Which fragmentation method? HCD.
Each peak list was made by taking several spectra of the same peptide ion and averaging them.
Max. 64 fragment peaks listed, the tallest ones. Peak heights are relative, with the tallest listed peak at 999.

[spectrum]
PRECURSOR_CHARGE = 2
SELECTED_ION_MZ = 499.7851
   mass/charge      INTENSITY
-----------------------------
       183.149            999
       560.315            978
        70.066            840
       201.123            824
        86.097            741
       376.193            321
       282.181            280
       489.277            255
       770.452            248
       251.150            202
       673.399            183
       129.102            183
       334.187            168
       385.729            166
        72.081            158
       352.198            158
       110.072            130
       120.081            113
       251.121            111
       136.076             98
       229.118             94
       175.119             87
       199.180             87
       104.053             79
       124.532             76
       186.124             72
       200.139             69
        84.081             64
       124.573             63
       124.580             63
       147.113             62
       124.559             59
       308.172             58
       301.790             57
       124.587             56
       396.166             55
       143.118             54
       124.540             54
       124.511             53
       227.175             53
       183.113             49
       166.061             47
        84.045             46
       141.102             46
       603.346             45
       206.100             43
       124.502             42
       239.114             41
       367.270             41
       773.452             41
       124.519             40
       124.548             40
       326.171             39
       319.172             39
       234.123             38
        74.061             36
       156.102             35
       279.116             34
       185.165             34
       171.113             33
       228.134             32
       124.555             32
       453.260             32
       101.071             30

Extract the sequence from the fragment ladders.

Neutral mass 997.556 Da (precursor m/z 499.7851, 2+).

y series, reading in from the C-terminus, initial value water plus a proton (19.018):
y1 175.119: +156.101 = R
y3 319.172: +144.053 = a gap, perhaps G + S
y4 376.193: +57.021 = G
y5 489.277: +113.084 = L/I
y6 560.315: +71.038 = A
y7 673.399: +113.084 = L/I
y8 770.452: +97.053 = P
Mass difference, last y ion to MH+: 228.11 = a gap, perhaps D + L/I, or E + V, or M + P

b series, N-terminal residue first, counted from a proton (1.007):
b2 229.118: +228.111 = a gap, perhaps D + L/I, or E + V, or M + P
b3 326.171: +97.053 = P

Together the steps give {228.111}PLALG{144.053}R, with each open stretch written as its mass. Each L may be isoleucine.

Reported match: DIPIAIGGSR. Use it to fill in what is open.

Gap 228.111 -> DI (228.111)
Gap 144.053 -> GS (144.053)
The peptide's calculated mass is 997.556 Da.

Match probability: 99%
Peak annotations: 70.066 imm(P); 86.097 imm(L/I); 143.118 IG-CO internal; 171.113 IG internal; 175.119 y1; 201.123 a2; 228.134 IGG internal; 229.118 b2; 282.181 PIA internal; 319.172 y3; 326.171 b3; 376.193 y4; 385.729 y8^2; 489.277 y5; 560.315 y6; 673.399 y7; 770.452 y8